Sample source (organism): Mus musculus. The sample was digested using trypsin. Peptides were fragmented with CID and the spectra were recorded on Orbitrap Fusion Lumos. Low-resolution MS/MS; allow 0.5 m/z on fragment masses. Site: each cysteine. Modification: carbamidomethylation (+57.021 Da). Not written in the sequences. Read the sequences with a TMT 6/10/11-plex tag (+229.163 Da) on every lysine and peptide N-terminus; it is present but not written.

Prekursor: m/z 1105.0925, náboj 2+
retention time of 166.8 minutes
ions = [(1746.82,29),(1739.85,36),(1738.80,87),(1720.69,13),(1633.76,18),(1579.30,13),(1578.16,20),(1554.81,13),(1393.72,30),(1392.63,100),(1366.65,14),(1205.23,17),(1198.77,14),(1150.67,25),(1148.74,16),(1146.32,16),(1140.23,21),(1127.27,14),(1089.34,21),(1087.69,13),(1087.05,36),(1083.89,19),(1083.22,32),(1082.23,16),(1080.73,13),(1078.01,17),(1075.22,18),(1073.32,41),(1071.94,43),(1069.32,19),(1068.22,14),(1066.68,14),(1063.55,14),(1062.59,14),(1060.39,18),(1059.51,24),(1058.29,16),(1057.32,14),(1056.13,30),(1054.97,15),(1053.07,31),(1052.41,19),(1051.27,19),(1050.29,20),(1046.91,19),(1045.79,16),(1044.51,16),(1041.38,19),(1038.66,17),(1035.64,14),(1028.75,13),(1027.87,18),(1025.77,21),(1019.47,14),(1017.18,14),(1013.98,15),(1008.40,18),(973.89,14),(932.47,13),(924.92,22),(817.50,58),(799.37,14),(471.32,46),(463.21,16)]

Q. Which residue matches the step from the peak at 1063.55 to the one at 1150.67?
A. The peaks are 87.12 apart, matching serine (S) with residue mass 87.03.

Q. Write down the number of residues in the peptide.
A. Peptide length = 16 residues.

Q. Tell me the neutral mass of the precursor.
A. (m/z − 1.00728) × 2 = 2208.170 Da.

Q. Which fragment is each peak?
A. y2 (463.21) | y5 (817.50) | y6 (932.47) | y7 (1063.55) | y8 (1150.67) | y10 (1366.65) | y12 (1554.81) | y14 (1738.80) | b2 (471.32) | b8 (1059.51) | b11 (1392.63) | b13 (1633.76) | b14 (1746.82) | b8 13C (1060.39) | b11 13C (1393.72) | y14 13C (1739.85)

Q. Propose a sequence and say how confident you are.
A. LQPSSTSESMDQLLSK 99%

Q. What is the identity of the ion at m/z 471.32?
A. m/z: 471.32 | Ion: b2 | Description: the first 2 residues (LQ), charge 1+

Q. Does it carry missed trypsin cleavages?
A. Missed cleavages: none.

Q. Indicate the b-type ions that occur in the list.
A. b2, b8, b11, b13 and b14.